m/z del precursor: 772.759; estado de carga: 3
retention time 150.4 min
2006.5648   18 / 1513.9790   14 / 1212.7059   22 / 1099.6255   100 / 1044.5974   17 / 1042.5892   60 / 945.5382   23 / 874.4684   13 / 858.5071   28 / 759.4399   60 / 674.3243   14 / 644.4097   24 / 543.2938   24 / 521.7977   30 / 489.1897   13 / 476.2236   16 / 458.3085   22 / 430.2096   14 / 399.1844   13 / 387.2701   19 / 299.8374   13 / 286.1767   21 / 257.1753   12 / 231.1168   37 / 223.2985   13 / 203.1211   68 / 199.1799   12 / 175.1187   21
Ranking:
* VMPFANLMSLLGPSVDSVAVLR | very strong
Chemical formula: C104H174N26O29S2
Calculated mass: 2315.2381 Da
Backbone bonds with an ion: 11 of 21
Neutral mass: 2315.255 Da
Order not shown by the fragments: V1-M2, P3-L10, S17-V18, V20-L21
Peak assignments:
m/z 175.12: y1
m/z 203.12: a2
m/z 231.12: b2
m/z 387.27: y3
m/z 430.21: internal PFAN
m/z 458.31: y4
m/z 521.80: y10++
m/z 543.29: internal PFANL
m/z 644.41: y6
m/z 759.44: y7
m/z 858.51: y8
m/z 945.54: y9
m/z 1042.59: y10
m/z 1099.63: y11
m/z 1212.71: y12

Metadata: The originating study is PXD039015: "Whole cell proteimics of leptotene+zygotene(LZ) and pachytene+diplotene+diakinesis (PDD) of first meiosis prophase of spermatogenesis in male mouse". The specimen is from Mus musculus. The protein sample was treated with trypsin for digestion. Precursors were fragmented using HCD; instrument: Q Exactive Plus.